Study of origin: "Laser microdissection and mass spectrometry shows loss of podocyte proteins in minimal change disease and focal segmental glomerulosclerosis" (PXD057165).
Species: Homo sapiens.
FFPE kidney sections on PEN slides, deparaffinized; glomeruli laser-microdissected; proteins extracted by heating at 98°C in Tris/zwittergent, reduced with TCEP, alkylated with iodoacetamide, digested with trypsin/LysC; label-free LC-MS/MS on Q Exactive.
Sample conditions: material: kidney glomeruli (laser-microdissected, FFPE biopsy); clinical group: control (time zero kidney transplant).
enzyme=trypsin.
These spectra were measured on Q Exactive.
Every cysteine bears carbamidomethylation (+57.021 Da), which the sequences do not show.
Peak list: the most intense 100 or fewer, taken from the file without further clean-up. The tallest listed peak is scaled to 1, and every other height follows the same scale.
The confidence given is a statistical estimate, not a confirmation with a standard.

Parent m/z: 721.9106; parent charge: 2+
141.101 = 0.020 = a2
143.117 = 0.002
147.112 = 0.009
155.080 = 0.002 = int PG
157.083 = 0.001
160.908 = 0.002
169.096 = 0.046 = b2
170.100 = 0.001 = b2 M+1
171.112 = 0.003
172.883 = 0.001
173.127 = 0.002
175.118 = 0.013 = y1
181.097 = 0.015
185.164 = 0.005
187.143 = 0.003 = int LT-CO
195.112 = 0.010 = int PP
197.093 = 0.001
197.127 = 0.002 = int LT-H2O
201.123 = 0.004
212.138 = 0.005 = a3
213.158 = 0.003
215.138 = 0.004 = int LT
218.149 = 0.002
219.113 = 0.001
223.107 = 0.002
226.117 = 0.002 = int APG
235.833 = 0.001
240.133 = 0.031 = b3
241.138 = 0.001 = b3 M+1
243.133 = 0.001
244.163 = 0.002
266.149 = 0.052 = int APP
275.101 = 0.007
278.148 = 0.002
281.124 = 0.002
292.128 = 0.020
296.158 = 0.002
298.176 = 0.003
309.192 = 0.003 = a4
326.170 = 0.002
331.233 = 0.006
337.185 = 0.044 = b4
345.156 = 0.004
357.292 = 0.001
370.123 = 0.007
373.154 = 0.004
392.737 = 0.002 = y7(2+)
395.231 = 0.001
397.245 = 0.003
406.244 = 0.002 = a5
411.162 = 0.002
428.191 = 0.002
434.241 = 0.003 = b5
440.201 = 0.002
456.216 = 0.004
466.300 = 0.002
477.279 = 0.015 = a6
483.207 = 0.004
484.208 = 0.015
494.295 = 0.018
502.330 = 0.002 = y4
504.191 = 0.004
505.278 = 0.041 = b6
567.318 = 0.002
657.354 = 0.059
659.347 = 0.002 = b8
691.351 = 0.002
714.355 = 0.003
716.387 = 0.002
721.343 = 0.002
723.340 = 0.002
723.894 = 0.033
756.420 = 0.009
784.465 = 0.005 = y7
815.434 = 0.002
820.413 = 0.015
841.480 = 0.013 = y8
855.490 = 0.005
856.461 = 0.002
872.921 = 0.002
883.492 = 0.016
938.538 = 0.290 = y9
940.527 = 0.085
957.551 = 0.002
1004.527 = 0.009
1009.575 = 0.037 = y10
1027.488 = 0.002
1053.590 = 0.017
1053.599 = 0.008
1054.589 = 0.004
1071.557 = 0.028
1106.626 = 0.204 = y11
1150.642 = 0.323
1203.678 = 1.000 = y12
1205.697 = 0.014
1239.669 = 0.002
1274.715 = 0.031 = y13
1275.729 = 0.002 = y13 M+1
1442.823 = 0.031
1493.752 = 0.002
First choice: PAAPPAPGPGQLTLR
Reliability: 99%
Alternatives: -
Molecular formula: C65H107N19O18
Theoretical neutral mass: 1441.8041 Da
Precursor error: +1.7 ppm
Bonds covered: 9 of 14
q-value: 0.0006
Source protein: Synaptic vesicle membrane protein VAT-1 homolog (VAT1, Q99536)
Protein's organism: Homo sapiens
Neutral mass: 1441.807 Da
Order not fixed by the main ion series: P1-A2, P9-Q11, L12-L14